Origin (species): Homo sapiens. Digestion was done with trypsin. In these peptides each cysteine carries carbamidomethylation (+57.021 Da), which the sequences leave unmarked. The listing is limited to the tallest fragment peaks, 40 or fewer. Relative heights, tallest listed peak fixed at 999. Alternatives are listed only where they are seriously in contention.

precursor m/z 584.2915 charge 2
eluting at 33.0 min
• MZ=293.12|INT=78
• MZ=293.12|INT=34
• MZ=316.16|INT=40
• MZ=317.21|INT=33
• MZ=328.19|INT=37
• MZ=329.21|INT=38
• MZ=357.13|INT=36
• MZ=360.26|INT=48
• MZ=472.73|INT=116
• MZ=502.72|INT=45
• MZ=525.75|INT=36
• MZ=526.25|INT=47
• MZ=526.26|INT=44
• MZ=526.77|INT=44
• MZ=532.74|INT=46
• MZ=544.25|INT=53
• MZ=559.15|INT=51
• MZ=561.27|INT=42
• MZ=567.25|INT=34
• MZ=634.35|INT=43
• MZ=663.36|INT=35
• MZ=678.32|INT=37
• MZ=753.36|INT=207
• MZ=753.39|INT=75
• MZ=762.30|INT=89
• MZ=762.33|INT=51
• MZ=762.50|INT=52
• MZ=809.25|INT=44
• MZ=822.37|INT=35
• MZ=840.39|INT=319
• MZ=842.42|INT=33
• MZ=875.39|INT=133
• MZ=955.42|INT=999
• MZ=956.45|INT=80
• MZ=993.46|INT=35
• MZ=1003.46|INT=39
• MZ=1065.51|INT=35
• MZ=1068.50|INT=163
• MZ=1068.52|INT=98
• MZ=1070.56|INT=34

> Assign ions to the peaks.
y3 = 317.21 | b3 = 328.19 | y9-18^2 = 525.75 | y9-17^2 = 526.25 | y6 = 753.36 | y7-18 = 822.37 | y7 = 840.39 | y8 = 955.42 | b9-18 = 1003.46 | y9 = 1068.50

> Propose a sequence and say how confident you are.
VLDSFCEGLK
Confidence: confident, 99%

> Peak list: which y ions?
y3, y6, y7, y8 and y9.